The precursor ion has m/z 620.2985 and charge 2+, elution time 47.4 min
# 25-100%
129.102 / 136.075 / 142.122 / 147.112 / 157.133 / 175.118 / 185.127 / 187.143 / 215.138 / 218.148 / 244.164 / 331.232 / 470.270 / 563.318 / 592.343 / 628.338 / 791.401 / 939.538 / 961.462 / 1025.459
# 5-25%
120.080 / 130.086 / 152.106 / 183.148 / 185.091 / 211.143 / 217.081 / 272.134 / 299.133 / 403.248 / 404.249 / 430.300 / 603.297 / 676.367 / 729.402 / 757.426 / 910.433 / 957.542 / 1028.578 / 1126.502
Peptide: LTDSM(ox)DMVLAK, 98%
Modified residues: oxidation on M5
Calculated mass: 1238.5887 Da
Share of listed intensity explained: 31%
Backbone bonds with an ion: 8 of 10
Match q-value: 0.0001
Organism: Mus musculus
Neutral mass: 1238.582 Da
Peaks accounted for:
m/z 147.112: y1 +K
m/z 218.148: y2 +A
m/z 331.232: y3 +L
m/z 430.300: y4 +V
m/z 676.367: y6 +DM
m/z 910.433: y8 +SM(ox)
m/z 1025.459: y9 +D
m/z 1126.502: y10 +T
m/z 215.138: b2 +LT
m/z 129.102: y1-H2O
m/z 130.086: y1-NH3
m/z 961.462: y9-CH4SO
m/z 187.143: a2

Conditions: organism=Mus musculus. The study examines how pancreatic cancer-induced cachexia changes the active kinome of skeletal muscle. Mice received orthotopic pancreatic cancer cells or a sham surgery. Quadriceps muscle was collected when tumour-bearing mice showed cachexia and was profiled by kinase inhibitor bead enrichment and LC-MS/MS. Sample details: strain: C57BL/6J; material: quadriceps muscle; extract: multiplexed kinase inhibitor bead enrichment. The proteins had been digested by trypsin. Run on Q Exactive HF, fragmented with HCD.